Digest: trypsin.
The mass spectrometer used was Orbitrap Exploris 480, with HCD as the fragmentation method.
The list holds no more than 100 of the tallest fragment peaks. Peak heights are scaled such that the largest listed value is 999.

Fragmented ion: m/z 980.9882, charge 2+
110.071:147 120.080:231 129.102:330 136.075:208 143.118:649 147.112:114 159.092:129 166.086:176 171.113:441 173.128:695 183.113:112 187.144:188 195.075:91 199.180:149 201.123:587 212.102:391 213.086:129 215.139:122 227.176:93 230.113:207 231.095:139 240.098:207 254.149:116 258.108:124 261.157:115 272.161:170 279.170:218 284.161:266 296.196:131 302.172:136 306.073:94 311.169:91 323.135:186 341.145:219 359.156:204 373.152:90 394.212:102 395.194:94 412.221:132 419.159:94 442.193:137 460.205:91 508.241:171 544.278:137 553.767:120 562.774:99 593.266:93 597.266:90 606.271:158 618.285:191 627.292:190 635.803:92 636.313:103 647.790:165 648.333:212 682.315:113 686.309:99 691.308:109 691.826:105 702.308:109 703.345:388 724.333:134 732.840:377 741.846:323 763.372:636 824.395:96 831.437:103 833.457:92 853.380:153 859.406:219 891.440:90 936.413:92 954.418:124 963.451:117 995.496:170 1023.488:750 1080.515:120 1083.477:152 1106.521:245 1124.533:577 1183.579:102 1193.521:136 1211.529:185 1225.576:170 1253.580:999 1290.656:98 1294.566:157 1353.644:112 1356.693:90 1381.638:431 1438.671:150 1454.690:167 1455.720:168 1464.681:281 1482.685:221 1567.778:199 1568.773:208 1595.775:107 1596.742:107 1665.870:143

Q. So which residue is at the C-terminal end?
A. Residue: phenylalanine (F).

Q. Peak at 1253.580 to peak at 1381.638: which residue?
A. Observed difference: 128.058. Matching residue: glutamine (Q). Residue mass: 128.059.

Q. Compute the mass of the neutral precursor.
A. M = (m/z − 1.00728) × 2 = 1959.962 Da.

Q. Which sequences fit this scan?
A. AVTGYRDPYTEQTISLF
Certainty: confident
Lower-ranked matches: n/a

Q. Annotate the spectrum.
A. 166.086 [y(1)], 279.170 [y(2)], 171.113 [b(2)], 272.161 [b(3)], 763.372 [b(7)], 1023.488 [b(9)], 1124.533 [b(10)], 562.774 [b(10)^2+], 1253.580 [b(11)], 627.292 [b(11)^2+], 1381.638 [b(12)], 1482.685 [b(13)], 741.846 [b(13)^2+], 1595.775 [b(14)], 261.157 [y(2)-H2O], 254.149 [b(3)-H2O], 311.169 [b(4)-H2O], 1106.521 [b(10)-H2O], 553.767 [b(10)-H2O^2+], 618.285 [b(11)-H2O^2+], 682.315 [b(12)-H2O^2+], 1464.681 [b(13)-H2O], 732.840 [b(13)-H2O^2+], 143.118 [a(2)], 995.496 [a(9)], 1225.576 [a(11)], 1353.644 [a(12)], 1454.690 [a(13)], 1567.778 [a(14)], 173.128 [internal-VT-CO], 183.113 [internal-VT-H2O], 187.144 [internal-TI-CO], 201.123 [internal-VT], 212.102 [internal-QT-H2O], 213.086 [internal-DP], 215.139 [internal-TI], 230.113 [internal-QT], 231.095 [internal-TE], 240.098 [internal-EQ-H2O], 258.108 [internal-EQ], 284.161 [internal-TIS-H2O], 302.172 [internal-TIS], 341.145 [internal-TEQ-H2O], 359.156 [internal-TEQ], 460.205 [internal-TEQT], 120.080 [Imm-F], 136.075 [Imm-Y], 1568.773 [a(14) M+1]

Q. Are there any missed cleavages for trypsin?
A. Yes: after R6 (1 in all).

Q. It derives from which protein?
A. Plectin (Plec, Q9QXS1), residues 3911 to 3927.

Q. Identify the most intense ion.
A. m/z 1253.580 is labelled b(11), which refers to the first 11 residues (AVTGYRDPYTE), charge 1+.

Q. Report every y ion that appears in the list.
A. y1 and y2.